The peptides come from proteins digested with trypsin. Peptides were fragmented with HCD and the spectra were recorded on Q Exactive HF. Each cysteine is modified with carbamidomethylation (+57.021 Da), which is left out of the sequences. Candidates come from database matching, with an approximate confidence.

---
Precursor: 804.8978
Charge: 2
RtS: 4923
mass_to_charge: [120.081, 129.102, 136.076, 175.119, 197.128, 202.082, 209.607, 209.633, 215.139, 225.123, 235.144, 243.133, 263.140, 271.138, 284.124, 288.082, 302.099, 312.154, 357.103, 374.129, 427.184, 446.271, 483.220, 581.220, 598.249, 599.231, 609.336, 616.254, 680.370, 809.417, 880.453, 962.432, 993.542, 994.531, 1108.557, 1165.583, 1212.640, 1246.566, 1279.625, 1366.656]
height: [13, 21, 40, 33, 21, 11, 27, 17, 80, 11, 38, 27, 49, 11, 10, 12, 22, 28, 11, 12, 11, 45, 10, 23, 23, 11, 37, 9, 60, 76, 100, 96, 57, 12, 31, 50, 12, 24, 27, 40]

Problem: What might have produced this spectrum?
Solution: ELSNGDLAEAYSALR (very high)

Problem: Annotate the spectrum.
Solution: y1 175.12, y4 446.27, y5 609.34, y6 680.37, y7 809.42, y8 880.45, y9 993.54, y10 1108.56, y11 1165.58, y12 1279.63, y13 1366.66, b2 243.13, b6 616.25, b2-H2O 225.12, b3-H2O 312.15, b4-NH3 427.18, b5-H2O 483.22, b6-H2O 598.25, b6-NH3 599.23, a2 215.14, internal SN 202.08, internal SNGD 374.13, immonium Y 136.08

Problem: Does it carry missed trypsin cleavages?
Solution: No missed sites.

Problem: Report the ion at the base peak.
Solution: The peak at m/z 880.453 is the ion y8, which here means the last 8 residues (AEAYSALR), charge 1+.

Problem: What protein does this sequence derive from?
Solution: MATH domain and coiled-coil domain-containing protein At2g01790 (At2g01790, Q9ZUA7), residues 206 to 220; it is shared, with other genes numbering 1.

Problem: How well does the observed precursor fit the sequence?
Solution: The calculated m/z equals 804.8968; accordingly, the error equals +1.2 ppm.